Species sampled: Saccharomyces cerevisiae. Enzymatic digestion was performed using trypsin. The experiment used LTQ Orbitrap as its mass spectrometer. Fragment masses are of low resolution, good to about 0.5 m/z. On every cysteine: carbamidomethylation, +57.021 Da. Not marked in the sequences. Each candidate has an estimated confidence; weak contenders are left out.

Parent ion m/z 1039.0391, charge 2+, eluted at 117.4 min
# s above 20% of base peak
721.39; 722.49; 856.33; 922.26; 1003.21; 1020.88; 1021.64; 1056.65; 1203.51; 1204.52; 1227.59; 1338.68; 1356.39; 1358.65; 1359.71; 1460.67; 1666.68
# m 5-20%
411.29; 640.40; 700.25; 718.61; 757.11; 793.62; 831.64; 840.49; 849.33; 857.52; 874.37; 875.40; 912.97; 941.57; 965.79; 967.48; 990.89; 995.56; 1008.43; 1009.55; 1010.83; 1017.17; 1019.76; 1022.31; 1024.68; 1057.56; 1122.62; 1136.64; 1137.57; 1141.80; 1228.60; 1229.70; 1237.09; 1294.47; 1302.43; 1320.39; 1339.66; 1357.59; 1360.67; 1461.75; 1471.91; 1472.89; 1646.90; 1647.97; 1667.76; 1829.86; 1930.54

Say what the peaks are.
840.49 [y7], 941.57 [y8 +T], 1056.65 [y9 +D], 1203.51 [y10 +F], 1302.43 [y11 +V], 1359.71 [y12 +G], 1460.67 [y13 +T], 1646.90 [y14 +W], 922.26 [y16^2+ +PV], 965.79 [y17^2+ +S], 718.61 [b6], 874.37 [b8 +GV], 1021.64 [b9 +F], 1136.64 [b10 +D], 912.97 [y16-H2O^2+], 700.25 [b6-H2O], 856.33 [b8-H2O], 857.52 [b8-H2O M+1], 875.40 [b8 M+1], 1057.56 [y9 M+1], 1204.52 [y10 M+1], 1360.67 [y12 M+1], 1461.75 [y13 M+1], 1647.97 [y14 M+1]

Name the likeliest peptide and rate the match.
1) FSPVWTGVFDTLPNVYTK[+6.0201] | firm, 98%

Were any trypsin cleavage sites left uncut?
None.

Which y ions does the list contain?
y7, y8, y9, y10, y11, y12, y13, y14, y16 and y17.

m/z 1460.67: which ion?
The signal at m/z 1460.67 corresponds to y13, namely the last 13 residues (TGVFDTLPNVYTK), charge 1+.

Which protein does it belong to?
U3 small nucleolar RNA-associated protein 20 (UTP20, P35194), residues 674 to 691.